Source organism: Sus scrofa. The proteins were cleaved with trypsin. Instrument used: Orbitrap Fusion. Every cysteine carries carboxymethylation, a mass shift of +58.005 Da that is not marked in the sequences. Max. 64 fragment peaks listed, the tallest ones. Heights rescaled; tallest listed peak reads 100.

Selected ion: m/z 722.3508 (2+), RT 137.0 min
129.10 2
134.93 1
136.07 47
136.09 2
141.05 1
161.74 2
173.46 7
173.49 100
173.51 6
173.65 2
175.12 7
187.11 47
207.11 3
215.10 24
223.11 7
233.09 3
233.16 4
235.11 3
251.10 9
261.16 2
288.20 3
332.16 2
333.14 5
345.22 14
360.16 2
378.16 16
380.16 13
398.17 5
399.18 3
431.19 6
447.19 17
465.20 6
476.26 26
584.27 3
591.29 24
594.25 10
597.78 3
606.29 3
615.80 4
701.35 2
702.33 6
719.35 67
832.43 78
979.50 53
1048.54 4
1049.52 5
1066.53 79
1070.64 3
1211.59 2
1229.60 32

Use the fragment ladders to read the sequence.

Neutral mass 1442.687 Da (precursor m/z 722.3508, 2+).

y series, read from the C-terminus, beginning at water plus a proton (19.018):
y1 175.12: +156.10 = R
y2 288.20: +113.08 = L/I
y3 345.22: +57.02 = G
y4 476.26: +131.04 = M
y5 591.29: +115.03 = D
y6 719.35: +128.06 = Q
y7 832.43: +113.08 = L/I
y8 979.50: +147.07 = F
y9 1066.53: +87.03 = S
y10 1229.60: +163.07 = Y
From the final y ion to the full peptide (MH+): 214.09 = a gap (could be D + V, in either order)

Starting from a proton (1.007), the b series reads from the N-terminus:
b2 215.10: +214.09 = a gap (could be D + V, in either order)
b3 378.16: +163.06 = Y
b4 465.20: +87.04 = S

Partial sequence: [214.09]YSFLQDMGLR. Each L may be isoleucine.

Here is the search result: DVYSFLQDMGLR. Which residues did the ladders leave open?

DV weighs 214.095, for the gap of 214.09.
Peptide mass: 1442.686 Da (calculated).

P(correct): 99%
Ions assigned:
1066.53 y9
832.43 y7
719.35 y6
979.50 y8
187.11 a2
136.07 Y immonium
1229.60 y10
476.26 y4
215.10 b2
591.29 y5
447.19 b4-H2O
378.16 b3
345.22 y3
380.16 internal-YSF-H2O
594.25 b5-H2O
251.10 internal-YS
223.11 internal-YS-CO
175.12 y1
702.33 y6-NH3
465.20 b4
398.17 internal-YSF
1049.52 y9-NH3
233.16 internal-FL-CO
207.11 internal-SF-CO
233.09 internal-YS-H2O
235.11 internal-SF
606.29 y10-H2O^2+
288.20 y2
701.35 y6-H2O
1211.59 y10-H2O
261.16 internal-FL
360.16 b3-H2O